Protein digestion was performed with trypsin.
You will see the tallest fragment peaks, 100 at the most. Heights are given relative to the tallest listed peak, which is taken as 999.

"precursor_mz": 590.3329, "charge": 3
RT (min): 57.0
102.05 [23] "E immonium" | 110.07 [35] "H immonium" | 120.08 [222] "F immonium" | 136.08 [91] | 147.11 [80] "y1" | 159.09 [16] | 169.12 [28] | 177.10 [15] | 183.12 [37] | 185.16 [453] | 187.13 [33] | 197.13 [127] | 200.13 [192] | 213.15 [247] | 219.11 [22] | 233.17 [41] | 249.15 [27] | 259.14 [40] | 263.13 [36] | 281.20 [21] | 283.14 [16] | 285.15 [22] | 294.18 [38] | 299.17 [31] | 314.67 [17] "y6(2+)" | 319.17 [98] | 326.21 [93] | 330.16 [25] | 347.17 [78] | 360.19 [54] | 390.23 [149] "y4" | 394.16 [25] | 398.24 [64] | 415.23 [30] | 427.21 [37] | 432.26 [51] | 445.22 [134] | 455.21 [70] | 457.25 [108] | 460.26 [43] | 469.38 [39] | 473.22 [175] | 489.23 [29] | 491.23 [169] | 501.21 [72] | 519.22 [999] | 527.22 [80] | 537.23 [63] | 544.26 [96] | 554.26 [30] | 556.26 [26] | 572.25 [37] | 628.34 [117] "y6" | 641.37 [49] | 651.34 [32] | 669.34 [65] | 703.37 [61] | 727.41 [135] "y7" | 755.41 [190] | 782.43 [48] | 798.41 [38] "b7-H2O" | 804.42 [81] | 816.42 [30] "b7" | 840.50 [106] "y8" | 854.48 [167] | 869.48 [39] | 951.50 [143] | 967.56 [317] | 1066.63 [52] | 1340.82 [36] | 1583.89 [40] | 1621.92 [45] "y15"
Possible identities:
- FPEVETILLVTHAATK, strong
Molecular formula: C82H133N19O24 | Theoretical neutral mass: 1767.9771 Da | Explained intensity: 15% | Cleavages seen: 7 of 15 | Stretches of unproven order: P2-I7, T11-H12, A13-T15